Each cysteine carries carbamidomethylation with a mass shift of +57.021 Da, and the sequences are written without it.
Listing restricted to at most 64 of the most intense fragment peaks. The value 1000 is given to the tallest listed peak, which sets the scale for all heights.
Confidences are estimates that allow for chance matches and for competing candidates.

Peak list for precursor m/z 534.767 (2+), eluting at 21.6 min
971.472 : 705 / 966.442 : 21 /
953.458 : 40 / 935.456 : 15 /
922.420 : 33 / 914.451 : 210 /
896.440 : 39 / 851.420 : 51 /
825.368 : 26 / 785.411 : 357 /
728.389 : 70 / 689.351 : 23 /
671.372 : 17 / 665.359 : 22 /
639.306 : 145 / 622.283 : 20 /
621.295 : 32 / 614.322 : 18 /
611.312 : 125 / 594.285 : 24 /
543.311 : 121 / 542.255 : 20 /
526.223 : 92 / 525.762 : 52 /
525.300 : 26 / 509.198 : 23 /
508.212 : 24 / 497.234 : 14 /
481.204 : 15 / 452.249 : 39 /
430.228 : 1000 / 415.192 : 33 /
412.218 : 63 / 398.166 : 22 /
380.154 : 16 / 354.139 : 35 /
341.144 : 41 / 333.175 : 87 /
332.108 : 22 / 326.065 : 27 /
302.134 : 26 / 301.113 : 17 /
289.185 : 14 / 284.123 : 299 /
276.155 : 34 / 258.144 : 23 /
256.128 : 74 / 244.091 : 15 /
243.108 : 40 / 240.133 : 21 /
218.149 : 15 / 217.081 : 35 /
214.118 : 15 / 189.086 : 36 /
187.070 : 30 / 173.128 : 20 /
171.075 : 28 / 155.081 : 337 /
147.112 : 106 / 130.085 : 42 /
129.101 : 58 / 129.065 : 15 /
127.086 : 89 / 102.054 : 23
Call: PGEGGQLPGEK
How sure: 99%
Alternatives: none
Modifications: none
Elemental formula: C45H73N13O17
Calculated monoisotopic mass: 1067.5247 Da
Explained intensity: 88%
From protein: Glutamate synthase [NADPH] large chain (Fjoh_2161, A5FHX7)
Observed mass: 1067.519 Da
Order not fixed by the main ion series: none
Marked peaks: y1+ (147.112) | y2+ (276.155) | y3+ (333.175) | y4+ (430.228) | y5+ (543.311) | y6+ (671.372) | y7+ (728.389) | y8+ (785.411) | y9+ (914.451) | y10+ (971.472) | b2+ (155.081) | b3+ (284.123) | b4+ (341.144) | b5+ (398.166) | b6+ (526.223) | b7+ (639.306) | b10+ (922.420) | y1-H2O+ (129.101) | y1-NH3+ (130.085) | y2-H2O+ (258.144) | y4-H2O+ (412.218) | y5-H2O+ (525.300) | y9-H2O+ (896.440) | y10-H2O+ (953.458) | b5-H2O+ (380.154) | b6-H2O+ (508.212) | b6-NH3+ (509.198) | b7-H2O+ (621.295) | b7-NH3+ (622.283) | a2+ (127.086) | a3+ (256.128) | a7+ (611.312) | precursor-H2O++ (525.762) | GE internal (187.070) | GGQ internal (243.108) | GEG internal (244.091) | GEGG internal (301.113) | imm. E (102.054)

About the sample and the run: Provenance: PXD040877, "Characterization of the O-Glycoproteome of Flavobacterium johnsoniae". The sample under study is from Flavobacterium johnsoniae UW101. Sample details: strain: UW101; material: soluble fraction; extract: SDS-PAGE gel bands, trypsin digest. Protease: trypsin. Instrument = Orbitrap Fusion Lumos.